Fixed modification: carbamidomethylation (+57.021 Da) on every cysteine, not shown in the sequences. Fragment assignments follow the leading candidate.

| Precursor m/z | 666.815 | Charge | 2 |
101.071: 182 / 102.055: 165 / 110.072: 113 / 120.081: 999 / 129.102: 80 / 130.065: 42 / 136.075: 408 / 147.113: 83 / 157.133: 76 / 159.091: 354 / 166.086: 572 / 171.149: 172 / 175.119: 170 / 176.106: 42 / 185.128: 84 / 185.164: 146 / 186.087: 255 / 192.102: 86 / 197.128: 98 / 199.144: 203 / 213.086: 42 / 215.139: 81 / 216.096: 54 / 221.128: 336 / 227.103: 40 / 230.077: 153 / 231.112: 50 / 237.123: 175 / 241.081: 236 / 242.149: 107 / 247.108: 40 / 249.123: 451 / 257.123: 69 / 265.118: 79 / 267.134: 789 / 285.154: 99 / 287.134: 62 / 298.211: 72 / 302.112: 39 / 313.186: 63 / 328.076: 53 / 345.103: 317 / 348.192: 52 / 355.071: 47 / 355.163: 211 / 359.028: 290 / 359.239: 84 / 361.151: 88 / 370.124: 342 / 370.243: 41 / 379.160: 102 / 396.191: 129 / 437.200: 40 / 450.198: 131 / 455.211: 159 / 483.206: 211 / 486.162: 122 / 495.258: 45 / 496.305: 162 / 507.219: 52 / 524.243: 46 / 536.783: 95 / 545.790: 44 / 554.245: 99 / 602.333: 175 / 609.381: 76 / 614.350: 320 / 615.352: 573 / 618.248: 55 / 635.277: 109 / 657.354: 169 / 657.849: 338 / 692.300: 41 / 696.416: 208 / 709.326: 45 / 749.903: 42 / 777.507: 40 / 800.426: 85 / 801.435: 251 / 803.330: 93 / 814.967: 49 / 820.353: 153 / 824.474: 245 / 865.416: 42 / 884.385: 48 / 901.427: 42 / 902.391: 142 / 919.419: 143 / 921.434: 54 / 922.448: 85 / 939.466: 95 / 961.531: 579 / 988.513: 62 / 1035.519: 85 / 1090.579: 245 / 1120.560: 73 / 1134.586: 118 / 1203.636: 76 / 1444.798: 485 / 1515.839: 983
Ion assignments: Imm-Q at 101.07, Imm-F at 120.08, Imm-Y at 136.08, y1 at 166.09, a2 at 237.12, b2-H2O at 247.11, y2-H2O at 249.12, internal AGQ at 257.12, b2 at 265.12, y2 at 267.13, internal GQV at 285.15, internal TNA at 287.13, internal VFT at 348.19, b3-H2O at 361.15, b3 at 379.16, y3-H2O at 396.19, b4 at 450.20, y4-H2O at 495.26, b5 at 507.22, b6-NH3 at 618.25, b6 at 635.28, b7 at 692.30, b8-NH3 at 803.33, b8 at 820.35, y8-H2O at 865.42, b9-NH3 at 902.39, b9 at 919.42
Likeliest peptide: YTNAGQGQVFTF
Reliability: very strong
Mods: none
Molecular formula: C61H85N15O19
Theoretical neutral mass: 1331.6146 Da
Backbone bonds with an ion: 10 of 11
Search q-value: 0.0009
From protein: UDP-N-acetylglucosamine diphosphorylase (SMACR_12608, A0A8S9A7S6)
Protein positions: 20-31
Species: Sordaria macrospora
Termini: one end was not made by the enzyme
Order not fixed by the main ion series: Y1-T2

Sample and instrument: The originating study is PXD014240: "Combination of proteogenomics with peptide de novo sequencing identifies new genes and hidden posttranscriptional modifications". The sample is from Sordaria macrospora. Peptides were produced with trypsin as the protease.